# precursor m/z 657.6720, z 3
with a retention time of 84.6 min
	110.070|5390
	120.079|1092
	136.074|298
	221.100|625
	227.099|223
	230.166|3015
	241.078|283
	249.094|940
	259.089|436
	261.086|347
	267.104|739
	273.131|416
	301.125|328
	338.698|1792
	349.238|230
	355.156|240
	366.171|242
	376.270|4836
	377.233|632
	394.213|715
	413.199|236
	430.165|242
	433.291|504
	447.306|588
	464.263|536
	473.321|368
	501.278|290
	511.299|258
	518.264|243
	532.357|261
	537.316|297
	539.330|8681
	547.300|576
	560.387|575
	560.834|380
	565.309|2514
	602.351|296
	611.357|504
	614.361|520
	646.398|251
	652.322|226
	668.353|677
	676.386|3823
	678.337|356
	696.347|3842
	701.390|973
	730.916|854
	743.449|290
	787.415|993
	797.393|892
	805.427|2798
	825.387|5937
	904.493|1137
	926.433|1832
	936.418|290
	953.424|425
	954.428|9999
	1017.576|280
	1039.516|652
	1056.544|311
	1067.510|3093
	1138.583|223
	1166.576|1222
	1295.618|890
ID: [TMT6plex]-FSTMEELVEHYK[TMT6plex]
Certainty: 0.99
Chemical formula: C84[13C]8H141N17[15N]2O26S | Calculated mass: 1970.0225 Da | Precursor mass error: -14.4 ppm | Bonds covered: 11 of 11 | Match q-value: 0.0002 | Observed mass: 1969.994 Da | Residues the ladder does not order: none
Annotation: imm(H) 110.070, imm(F) 120.079, imm(Y) 136.074, cleaved tag 230.166, int. EE-H2O 241.078, int. EH-H2O 249.094, int. EE 259.089, int. ME 261.086, int. EH 267.104, int. HY-CO 273.131, int. HY 301.125, y3^2+ 338.698, a1 349.238, int. VEH 366.171, y1 376.270, b1 377.233, y4-H2O^2+ 394.213, int. EHY 430.165, b2 464.263, a3 537.316, y2 539.330, b3-H2O 547.300, b3 565.309, a4 668.353, y3 676.386, b4-H2O 678.337, b4 696.347, y4-H2O 787.415, a5 797.393, y4 805.427, b5 825.387, y5 904.493, a6 926.433, b6-H2O 936.418, b6 954.428, y6 1017.576, a7 1039.516, b7 1067.510, a8 1138.583, b8 1166.576, b9 1295.618

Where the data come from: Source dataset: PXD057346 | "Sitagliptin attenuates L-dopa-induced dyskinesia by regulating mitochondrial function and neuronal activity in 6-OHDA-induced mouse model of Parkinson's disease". Derived from Mus musculus. The study tests whether sitagliptin, an antidiabetic drug, reduces L-dopa-induced dyskinesia in a mouse model of Parkinson's disease made by unilateral 6-OHDA lesion. Lesioned mice received L-dopa with vehicle or with sitagliptin for 11 days, and striatal proteomes were compared by TMT 11-plex labelling with high-pH fractionation. The protease here was trypsin. Instrument and fragmentation method: Orbitrap Exploris 240, HCD.